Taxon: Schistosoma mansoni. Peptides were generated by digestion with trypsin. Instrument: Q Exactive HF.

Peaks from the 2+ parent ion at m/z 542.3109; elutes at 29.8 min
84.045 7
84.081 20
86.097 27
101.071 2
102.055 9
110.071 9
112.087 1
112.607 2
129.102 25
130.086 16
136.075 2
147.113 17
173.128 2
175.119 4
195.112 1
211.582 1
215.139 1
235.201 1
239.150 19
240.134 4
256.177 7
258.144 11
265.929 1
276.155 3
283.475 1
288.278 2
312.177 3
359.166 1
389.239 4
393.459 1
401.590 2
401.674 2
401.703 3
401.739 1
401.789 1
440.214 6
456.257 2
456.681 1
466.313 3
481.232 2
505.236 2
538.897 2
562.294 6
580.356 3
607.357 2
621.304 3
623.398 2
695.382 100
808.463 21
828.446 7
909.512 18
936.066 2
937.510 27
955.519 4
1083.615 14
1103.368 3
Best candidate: VRPLNDLEK (prob. 99%)
Mods: none
Chemical formula: C47H82N14O15
Error: -1.1 ppm
Share of listed intensity explained: 82%
Backbone bonds with an ion: 6 of 8
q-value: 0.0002
Protein match: Kinesin heavy chain (A0A3Q0KBF8)
Protein's organism: Schistosoma mansoni
Order not fixed by the main ion series: V1-R2, P3-L4
Matched peaks: 147.113 y1+, 276.155 y2+, 389.239 y3+, 828.446 y7+, 256.177 b2+, 466.313 b4+, 580.356 b5+, 695.382 b6+, 808.463 b7+, 937.510 b8+, 129.102 y1-H2O+, 130.086 y1-NH3+, 258.144 y2-H2O+, 239.150 b2-NH3+, 909.512 a8+, 1083.615 precursor+, 440.214 int PLND, 84.045 immonium E-H2O, 84.081 immonium K-NH3, 86.097 immonium L/I, 102.055 immonium E, 112.087 immonium R-NH3